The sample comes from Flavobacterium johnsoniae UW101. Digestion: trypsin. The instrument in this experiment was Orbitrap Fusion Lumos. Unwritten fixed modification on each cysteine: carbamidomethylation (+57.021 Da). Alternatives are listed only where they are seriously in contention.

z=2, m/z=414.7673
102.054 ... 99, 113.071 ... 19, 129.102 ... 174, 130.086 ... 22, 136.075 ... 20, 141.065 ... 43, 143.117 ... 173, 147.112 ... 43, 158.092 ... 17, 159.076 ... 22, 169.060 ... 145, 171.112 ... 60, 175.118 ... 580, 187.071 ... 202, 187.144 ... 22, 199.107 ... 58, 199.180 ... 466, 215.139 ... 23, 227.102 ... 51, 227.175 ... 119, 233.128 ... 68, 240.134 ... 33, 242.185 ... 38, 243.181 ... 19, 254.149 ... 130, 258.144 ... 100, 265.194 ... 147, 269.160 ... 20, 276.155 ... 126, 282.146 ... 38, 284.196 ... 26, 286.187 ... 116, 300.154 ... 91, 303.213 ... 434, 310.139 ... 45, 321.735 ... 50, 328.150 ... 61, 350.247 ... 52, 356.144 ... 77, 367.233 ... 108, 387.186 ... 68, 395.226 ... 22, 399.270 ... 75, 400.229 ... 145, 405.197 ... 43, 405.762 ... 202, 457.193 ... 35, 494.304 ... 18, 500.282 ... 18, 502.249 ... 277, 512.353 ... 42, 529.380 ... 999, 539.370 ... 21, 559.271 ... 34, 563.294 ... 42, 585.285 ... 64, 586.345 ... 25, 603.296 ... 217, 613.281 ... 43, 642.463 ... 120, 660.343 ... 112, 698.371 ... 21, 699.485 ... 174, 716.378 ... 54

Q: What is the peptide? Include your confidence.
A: EGIIIKR
Posterior probability: 95%

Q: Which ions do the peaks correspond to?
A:
102.054 a1
143.117 int. GI-CO
158.092 y1-NH3
159.076 a2
169.060 b2-H2O
171.112 int. GI
175.118 y1
187.071 b2
242.185 int. IK
265.194 y4++
282.146 b3-H2O
284.196 int. GII
286.187 y2-NH3
300.154 b3
303.213 y2
321.735 y5++
350.247 y6++
395.226 b4-H2O
399.270 y3-NH3
405.762 prec-H2O++
512.353 y4-NH3
529.380 y4
642.463 y5
699.485 y6
Likely co-fragmented peptide: IITPEEK [z=2] - y1 147.112, b2 227.175, y2 276.155, y3 405.197, y4 502.249, y5 603.296, y6 716.378